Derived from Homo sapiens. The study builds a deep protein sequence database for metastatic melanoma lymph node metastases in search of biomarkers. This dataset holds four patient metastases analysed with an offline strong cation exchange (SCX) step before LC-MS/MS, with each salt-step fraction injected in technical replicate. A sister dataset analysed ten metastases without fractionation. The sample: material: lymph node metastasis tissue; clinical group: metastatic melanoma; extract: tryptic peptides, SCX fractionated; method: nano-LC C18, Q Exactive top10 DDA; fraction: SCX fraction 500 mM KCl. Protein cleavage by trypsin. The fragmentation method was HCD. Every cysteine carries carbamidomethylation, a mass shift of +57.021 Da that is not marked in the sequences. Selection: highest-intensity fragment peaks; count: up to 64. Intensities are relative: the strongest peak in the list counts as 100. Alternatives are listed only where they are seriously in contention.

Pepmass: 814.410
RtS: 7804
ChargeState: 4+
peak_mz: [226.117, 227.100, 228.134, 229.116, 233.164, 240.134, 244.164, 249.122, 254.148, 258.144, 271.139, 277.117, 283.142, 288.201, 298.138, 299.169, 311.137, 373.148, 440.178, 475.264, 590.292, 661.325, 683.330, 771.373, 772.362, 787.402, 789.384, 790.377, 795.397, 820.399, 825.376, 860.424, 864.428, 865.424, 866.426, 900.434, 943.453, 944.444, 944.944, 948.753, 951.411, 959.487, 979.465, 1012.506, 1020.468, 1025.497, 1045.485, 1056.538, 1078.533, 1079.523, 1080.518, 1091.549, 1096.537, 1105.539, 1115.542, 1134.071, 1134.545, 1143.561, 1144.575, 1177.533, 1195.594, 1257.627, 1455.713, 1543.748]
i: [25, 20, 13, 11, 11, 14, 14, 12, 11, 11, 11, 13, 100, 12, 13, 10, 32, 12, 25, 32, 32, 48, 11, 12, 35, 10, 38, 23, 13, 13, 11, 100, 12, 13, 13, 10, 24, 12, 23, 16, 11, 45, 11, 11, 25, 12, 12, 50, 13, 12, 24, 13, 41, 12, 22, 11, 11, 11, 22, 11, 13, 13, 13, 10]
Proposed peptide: GQLSDDEKFLFVDKNFINSPVAQADWAAK with an M+1 precursor (0.75); alternatively GQLSDDEKFLFVDKN[+0.9840]FINSPVAQADWAAK (0.15)
Organism: Homo sapiens
Precursor neutral mass: 3253.611 Da (M+1 peak)
Ions assigned under the best match:
271.139  internal AQA
299.169  b3
373.148  internal ADW
475.264  y4
590.292  y5
661.325  y6
771.373  y7-H2O
772.362  y7-NH3
789.384  y7
860.424  y8
959.487  y9
1020.468  b9
1056.538  y10
1115.542  b10-H2O
1143.561  y11
1257.627  y12